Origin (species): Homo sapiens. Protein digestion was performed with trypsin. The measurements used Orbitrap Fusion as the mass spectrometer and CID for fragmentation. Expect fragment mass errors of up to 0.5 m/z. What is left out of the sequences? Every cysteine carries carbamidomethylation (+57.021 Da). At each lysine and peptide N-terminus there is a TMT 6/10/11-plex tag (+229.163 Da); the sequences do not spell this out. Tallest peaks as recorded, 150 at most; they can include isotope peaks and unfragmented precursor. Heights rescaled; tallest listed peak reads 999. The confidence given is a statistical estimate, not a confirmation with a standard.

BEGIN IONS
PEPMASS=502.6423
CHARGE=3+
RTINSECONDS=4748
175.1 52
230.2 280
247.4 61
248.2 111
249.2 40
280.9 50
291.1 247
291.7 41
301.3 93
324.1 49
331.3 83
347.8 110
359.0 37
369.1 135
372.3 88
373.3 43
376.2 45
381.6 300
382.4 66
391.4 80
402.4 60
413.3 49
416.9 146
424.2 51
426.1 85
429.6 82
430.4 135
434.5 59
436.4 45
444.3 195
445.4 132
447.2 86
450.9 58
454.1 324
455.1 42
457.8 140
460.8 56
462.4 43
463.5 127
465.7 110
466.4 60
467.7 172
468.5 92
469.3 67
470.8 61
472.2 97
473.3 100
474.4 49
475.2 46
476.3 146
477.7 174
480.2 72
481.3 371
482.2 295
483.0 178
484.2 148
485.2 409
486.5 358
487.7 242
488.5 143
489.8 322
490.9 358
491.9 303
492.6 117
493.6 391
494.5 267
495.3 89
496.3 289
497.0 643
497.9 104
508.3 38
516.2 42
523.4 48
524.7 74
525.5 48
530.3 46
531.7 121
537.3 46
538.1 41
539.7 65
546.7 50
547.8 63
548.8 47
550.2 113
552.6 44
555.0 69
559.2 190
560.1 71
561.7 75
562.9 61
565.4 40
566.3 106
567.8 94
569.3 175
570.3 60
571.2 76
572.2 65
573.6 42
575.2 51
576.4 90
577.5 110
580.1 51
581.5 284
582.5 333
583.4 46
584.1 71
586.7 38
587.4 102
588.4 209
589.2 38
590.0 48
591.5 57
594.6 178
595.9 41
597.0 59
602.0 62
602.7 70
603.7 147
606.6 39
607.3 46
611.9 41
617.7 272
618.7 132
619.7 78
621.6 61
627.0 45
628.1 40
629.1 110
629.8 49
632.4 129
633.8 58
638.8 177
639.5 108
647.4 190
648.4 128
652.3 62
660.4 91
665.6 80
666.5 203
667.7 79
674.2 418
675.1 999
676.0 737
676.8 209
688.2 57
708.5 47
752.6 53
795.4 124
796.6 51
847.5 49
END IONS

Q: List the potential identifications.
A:
1. TIHLSSIRPPR (0.99)

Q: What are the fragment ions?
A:
mz,ion
497.0,precursor-H2O^3
581.5,b3
588.4,y10^2
666.5,b10^2 or a4
444.3,b2
569.3,b8^2
369.1,y3
463.5,y8^2
347.8,b4^2
331.3,b1
391.4,b5^2
175.1,y1

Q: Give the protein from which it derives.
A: Staphylococcal nuclease domain-containing protein 1 (SND1, Q7KZF4), residues 367 to 377.

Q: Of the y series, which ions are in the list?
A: y1, y3, y8 and y10.